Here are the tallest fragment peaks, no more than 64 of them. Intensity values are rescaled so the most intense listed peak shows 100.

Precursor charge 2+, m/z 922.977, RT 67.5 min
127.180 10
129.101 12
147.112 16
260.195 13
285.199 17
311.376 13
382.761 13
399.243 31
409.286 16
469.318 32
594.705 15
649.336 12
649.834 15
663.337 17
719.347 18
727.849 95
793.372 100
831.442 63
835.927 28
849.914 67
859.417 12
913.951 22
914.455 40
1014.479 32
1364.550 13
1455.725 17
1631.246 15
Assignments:
| m/z | ion |
|---|---|
| 147.112 | y1 +K |
| 260.195 | y2 +I |
| 1014.479 | y8 |
| 285.199 | b2 +KR |
| 399.243 | b3 +N |
| 831.442 | b7 |
| 663.337 | b11(2+) |
| 727.849 | b12(2+) +E |
| 793.372 | b13(2+) +M |
| 849.914 | b14(2+) +I |
| 129.101 | y1-18 |
| 649.336 | y5-18 |
| 719.347 | b12-17(2+) |
| 913.951 | precursor-18(2+) |
| 914.455 | precursor-17(2+) |
Match: KRNPPTHPSYFEMIK
How sure: 99%
Next best: nothing close
Modifications: none | Share of listed intensity explained: 74% | Cleavages seen: 7 of 14 | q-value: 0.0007 | Neutral mass: 1843.939 Da

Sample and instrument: Experimental condition: organism: Nicotiana benthamiana. For digestion, trypsin was used. Acquisition: HCD on Orbitrap Exploris 480.